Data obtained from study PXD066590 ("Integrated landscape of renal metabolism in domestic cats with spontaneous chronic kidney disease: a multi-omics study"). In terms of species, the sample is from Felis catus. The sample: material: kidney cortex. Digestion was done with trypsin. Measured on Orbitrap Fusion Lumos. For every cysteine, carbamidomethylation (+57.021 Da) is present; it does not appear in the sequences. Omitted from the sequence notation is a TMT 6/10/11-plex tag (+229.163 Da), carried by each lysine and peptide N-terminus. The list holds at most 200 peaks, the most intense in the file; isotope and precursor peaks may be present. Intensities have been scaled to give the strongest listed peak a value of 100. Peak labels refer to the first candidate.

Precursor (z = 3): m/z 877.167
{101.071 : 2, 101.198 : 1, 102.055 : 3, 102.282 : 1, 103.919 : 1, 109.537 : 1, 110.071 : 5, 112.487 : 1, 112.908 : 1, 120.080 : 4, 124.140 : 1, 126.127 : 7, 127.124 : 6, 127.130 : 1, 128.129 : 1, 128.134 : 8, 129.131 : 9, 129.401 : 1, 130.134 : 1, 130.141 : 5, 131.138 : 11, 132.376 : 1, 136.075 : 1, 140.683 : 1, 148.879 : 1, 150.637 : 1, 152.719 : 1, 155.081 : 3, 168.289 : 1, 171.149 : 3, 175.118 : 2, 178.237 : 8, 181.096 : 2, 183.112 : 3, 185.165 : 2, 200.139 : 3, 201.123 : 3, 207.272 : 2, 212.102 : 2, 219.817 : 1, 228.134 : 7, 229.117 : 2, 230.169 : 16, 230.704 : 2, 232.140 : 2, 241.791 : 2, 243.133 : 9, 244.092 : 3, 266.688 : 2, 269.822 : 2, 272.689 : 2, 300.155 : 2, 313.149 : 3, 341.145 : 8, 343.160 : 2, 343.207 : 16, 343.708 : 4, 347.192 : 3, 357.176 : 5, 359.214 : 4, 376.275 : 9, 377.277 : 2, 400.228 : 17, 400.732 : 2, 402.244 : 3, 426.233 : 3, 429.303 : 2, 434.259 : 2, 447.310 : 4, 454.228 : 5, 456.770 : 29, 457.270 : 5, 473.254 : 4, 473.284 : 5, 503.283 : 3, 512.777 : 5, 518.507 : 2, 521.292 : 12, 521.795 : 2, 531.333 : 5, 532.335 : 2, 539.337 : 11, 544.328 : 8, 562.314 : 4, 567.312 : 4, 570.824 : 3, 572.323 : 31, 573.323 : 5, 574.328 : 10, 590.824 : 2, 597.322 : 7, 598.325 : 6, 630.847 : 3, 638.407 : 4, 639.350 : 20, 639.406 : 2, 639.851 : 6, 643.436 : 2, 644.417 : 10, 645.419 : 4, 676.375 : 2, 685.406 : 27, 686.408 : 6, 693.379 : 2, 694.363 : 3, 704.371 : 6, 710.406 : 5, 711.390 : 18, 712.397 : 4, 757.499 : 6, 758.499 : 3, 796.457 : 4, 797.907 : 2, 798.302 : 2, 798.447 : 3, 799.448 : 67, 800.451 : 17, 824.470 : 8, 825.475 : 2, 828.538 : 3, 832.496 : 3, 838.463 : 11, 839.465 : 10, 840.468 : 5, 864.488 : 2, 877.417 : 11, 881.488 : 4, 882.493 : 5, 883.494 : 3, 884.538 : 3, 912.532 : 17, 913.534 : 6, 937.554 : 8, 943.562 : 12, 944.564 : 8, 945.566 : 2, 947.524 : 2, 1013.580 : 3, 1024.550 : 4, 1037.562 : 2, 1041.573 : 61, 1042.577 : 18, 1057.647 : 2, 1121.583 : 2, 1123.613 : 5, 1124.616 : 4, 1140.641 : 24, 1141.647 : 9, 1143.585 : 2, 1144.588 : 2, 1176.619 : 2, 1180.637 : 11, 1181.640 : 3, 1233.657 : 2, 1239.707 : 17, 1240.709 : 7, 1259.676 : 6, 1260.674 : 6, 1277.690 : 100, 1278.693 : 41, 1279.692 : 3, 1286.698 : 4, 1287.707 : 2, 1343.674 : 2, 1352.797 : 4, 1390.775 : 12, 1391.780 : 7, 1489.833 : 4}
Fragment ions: y(1) +R = 175.118, y(2) +G = 232.140, y(4) +GL = 402.244, y(5) +A = 473.284, y(6) +T = 574.328, y(7) +H = 711.390, y(8) +L = 824.470, y(9) +L = 937.554, y(11) +GE = 1123.613, y(11)²⁺ = 562.314, y(12) +G = 1180.637, y(12)²⁺ = 590.824, y(13) +P = 1277.690, y(13)²⁺ = 639.350, y(14) +L = 1390.775, y(15) +V = 1489.833, b(1) +E = 359.214, b(2) +N = 473.254, b(3) +V = 572.323, b(4) +L = 685.406, b(5) +N = 799.448, b(6) +L = 912.532, b(7) +E = 1041.573, b(8) +V = 1140.641, b(9) +V = 1239.707, b(10) +L = 1352.797, y(7)-H2O = 693.379, y(7)-NH3 = 694.363, y(7)-H2O²⁺ = 347.192, y(13)-H2O = 1259.676, y(13)-NH3 = 1260.674, b(7)-NH3 = 1024.550, a(3) = 544.328, a(6) = 884.538, a(7) = 1013.580, internal-PG = 155.081, internal-LN-CO = 200.139, internal-EV-CO = 201.123, internal-PGG = 212.102, internal-LN = 228.134, internal-EV = 229.117, internal-LE = 243.133, internal-GGE = 244.092, internal-GEL = 300.155, internal-PGGE = 341.145, internal-NLE = 357.176, internal-PGGEL = 454.228, internal-PGGELL = 567.312, Imm-E = 102.055, Imm-H = 110.071, cleaved tag = 230.169, tag reporter = 126.127, tag reporter = 127.124, tag reporter = 127.130, tag reporter = 128.129, tag reporter = 128.134, tag reporter = 129.131, tag reporter = 130.134, tag reporter = 130.141, tag reporter = 131.138, b(3) M+1 = 573.323, y(13)²⁺ M+1 = 639.851, b(4) M+1 = 686.408, y(7) M+1 = 712.397, b(5) M+1 = 800.451, y(8) M+1 = 825.475, b(6) M+1 = 913.534, b(7) M+1 = 1042.577, y(11) M+1 = 1124.616, b(8) M+1 = 1141.647, y(12) M+1 = 1181.640, b(9) M+1 = 1240.709, y(13) M+1 = 1278.693, y(13) M+2 = 1279.692, y(14) M+1 = 1391.780
Proposed peptide: ENVLNLEVVLPGGELLHTAGLGR (99%)
Elemental formula: C114[13C]4H198N31[15N]O35; Share of listed intensity explained: 67%; Bond coverage: 20 of 22; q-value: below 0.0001; Protein: D-lactate dehydrogenase (cytochrome) (LDHD, A0ABI7W2B1); Residues: 321-343; Organism: Felis catus; Precursor neutral mass: 2628.479 Da; Stretches of unproven order: G13-E14, G20-L21
Probably co-isolated: TTVLLADINDFNTVNEVYK [z=3] - y(1) = 376.275, b(3) = 531.333, y(2) = 539.337, y(3) = 638.407, b(4) = 644.417, b(5) = 757.499, b(6) = 828.538, y(5) = 881.488, b(7) = 943.562